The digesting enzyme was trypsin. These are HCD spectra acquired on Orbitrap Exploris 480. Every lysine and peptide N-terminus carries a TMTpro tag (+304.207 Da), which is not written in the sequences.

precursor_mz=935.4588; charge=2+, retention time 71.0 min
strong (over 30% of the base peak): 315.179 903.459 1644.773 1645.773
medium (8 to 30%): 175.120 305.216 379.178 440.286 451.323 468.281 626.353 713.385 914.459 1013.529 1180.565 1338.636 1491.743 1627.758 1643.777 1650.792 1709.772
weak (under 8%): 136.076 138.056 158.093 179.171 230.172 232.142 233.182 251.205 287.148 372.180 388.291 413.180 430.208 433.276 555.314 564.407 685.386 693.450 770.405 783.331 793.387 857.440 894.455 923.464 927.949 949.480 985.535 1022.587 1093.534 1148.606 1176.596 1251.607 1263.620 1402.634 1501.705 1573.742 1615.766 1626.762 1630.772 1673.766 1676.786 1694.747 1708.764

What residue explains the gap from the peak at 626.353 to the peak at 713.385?
That is a gap of 87.032, so it matches serine (S) (residue mass 87.032).

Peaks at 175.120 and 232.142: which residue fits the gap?
The step is 57.022; glycine (G) has residue mass 57.021 and matches it.

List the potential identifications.
YSASGSGVYSLDM(+15.99)GR - 0.99

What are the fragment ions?
Y immonium 136.076; y1-NH3 158.093; y1 175.120; y2 232.142; cleaved tag 305.216; y3-CH4SO 315.179; y3 379.178; y4-CH4SO 430.208; a1 440.286; b1 468.281; b2 555.314; b3 626.353; a4 685.386; b4 713.385; b5 770.405; y7-CH4SO 793.387; b6 857.440; parent-CH4SO^2 903.459; b7 914.459; y9-CH4SO 949.480; a8 985.535; b8 1013.529; y11-CH4SO 1093.534; a9 1148.606; b9 1176.596; y12-CH4SO 1180.565; y13-CH4SO 1251.607; b10 1263.620; y14-CH4SO 1338.636; y14 1402.634; b12 1491.743

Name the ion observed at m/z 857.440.
m/z 857.440 is identified as b6, representing the first 6 residues (YSASGS), charge 1+.

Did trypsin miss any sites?
Zero.

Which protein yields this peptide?
SURP and G-patch domain-containing protein 2 (Sugp2, Q8CH09), residues 60 to 74.